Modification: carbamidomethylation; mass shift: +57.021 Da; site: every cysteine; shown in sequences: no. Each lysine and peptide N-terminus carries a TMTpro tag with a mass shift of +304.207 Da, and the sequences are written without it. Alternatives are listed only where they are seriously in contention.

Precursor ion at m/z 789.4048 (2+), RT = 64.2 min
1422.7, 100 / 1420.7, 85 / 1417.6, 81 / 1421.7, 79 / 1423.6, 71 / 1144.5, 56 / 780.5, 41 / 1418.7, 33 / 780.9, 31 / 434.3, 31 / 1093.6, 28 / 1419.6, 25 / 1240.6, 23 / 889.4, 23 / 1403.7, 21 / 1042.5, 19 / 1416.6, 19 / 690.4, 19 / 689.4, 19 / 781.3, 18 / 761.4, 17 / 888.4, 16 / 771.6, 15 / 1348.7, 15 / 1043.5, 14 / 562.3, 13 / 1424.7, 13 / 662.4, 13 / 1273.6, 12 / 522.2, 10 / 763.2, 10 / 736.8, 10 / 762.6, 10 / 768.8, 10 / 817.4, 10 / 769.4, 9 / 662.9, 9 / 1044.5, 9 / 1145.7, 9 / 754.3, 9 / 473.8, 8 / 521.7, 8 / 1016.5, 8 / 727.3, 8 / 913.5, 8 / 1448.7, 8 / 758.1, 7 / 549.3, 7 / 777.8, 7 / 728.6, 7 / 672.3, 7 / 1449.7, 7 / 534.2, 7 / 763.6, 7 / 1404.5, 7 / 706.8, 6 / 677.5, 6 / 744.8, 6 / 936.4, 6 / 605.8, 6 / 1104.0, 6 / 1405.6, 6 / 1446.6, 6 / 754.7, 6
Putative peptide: EQQAQGFFYR (0.99)
Modified residues: only the fixed ones
Molecular formula: C66[13C]7H105N17[15N]2O20
Calculated mass: 1576.7959 Da
Mass error: -0.5 ppm
Intensity explained: 30%
Bond coverage: 8 of 9
Measured neutral mass: 1576.795 Da
Fragment matches:
- b1+, 434.3
- a2+, 534.2
- b2+, 562.3
- a3+, 662.4
- y5+, 689.4
- b3+, 690.4
- b4+, 761.4
- b4+ isotope, 762.6
- precursor-H2O++, 780.5
- y6+, 817.4
- y7+, 888.4
- b5+, 889.4
- y8+, 1016.5
- b7+, 1093.6
- y9+, 1144.5
- y9+ isotope, 1145.7
- b8+, 1240.6
- b9+, 1403.7
- b9+ isotope, 1404.5

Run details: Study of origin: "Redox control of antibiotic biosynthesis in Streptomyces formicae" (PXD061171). Source organism: Streptomyces formicae. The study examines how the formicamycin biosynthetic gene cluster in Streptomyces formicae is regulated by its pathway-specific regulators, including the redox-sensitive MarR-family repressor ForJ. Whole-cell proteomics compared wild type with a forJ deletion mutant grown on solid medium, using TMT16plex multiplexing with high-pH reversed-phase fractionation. For digestion, trypsin was used. Fragmentation by CID; spectra measured on Orbitrap Eclipse. Fragment tolerance: 0.5 m/z.